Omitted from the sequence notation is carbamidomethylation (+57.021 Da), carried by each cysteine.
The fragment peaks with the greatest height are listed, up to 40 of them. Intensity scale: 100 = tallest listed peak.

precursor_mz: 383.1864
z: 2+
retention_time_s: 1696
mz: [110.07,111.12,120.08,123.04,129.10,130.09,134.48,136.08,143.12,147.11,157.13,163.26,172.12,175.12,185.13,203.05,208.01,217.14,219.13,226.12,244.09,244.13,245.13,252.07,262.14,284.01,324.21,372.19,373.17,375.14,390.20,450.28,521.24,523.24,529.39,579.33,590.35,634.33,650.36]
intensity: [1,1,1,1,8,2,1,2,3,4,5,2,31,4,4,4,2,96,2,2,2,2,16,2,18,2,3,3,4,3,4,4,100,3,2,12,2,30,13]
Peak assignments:
| m/z | ion |
|---|---|
| 147.11 | y1 +K |
| 262.14 | y2 +D |
| 390.20 | y3 +Q |
| 521.24 | y4 +M |
| 634.33 | y5 +I |
| 245.13 | b2 +MI |
| 129.10 | y1-H2O |
| 130.09 | y1-NH3 |
| 244.13 | y2-H2O |
| 372.19 | y3-H2O |
| 373.17 | y3-NH3 |
| 217.14 | a2 |
| 244.09 | QD internal |
| 375.14 | MQD internal |
Candidate: MIMQDK 99%
Modifications: none | Chemical formula: C31H56N8O10S2 | Calculated monoisotopic mass: 764.3561 Da | Precursor error: +2.8 ppm | Share of listed intensity explained: 73% | Bonds covered: 5 of 5 | Neutral mass: 764.358 Da | Residues whose order the peaks leave open: none

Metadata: This one is from Homo sapiens. The peptides come from proteins digested with trypsin. Fragmentation: HCD.